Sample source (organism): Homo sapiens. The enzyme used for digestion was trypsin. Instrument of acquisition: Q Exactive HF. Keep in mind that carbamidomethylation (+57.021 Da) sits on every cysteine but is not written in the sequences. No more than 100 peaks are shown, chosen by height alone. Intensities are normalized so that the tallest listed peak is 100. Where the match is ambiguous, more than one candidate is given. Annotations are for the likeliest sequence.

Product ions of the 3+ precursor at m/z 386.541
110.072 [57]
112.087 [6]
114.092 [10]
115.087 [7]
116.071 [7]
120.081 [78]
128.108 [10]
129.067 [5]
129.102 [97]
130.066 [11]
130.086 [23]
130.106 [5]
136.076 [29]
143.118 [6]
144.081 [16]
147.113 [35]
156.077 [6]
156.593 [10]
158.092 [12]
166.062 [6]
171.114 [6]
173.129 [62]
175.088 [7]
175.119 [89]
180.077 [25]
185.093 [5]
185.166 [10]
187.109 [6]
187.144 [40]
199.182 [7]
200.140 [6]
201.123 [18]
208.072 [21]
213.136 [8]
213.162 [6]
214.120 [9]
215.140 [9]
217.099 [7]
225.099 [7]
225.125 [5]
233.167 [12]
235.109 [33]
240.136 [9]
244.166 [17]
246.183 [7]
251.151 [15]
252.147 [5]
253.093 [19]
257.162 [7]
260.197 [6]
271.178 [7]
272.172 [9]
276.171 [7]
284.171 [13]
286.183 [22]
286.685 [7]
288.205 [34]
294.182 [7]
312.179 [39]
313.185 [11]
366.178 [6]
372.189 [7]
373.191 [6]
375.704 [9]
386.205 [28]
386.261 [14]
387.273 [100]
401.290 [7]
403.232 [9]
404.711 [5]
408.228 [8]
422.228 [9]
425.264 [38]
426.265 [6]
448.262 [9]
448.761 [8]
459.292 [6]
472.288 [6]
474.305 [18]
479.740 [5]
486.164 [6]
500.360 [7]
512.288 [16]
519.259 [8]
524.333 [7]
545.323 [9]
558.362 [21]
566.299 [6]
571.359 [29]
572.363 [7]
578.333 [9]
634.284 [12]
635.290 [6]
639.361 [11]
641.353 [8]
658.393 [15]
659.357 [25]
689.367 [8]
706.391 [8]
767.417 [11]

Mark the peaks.
- 175.119: y1
- 312.179: y2
- 156.593: y2^2
- 425.264: y3
- 213.136: y3^2
- 524.333: y4
- 639.361: y5
- 767.417: y6
- 448.262: y7^2
- 519.259: b4
- 634.284: b5
- 158.092: y1-NH3
- 375.704: y6-NH3^2
- 235.109: a2
- 372.189: int. KQD
- 110.072: imm H
- 112.087: imm R-NH3
- 120.081: imm F
- 313.185: y2 isotope
- 426.265: y3 isotope
- 448.761: y7^2 isotope
- 635.290: b5 isotope

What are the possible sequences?
DFKQDVLHR
Probability correct: 0.99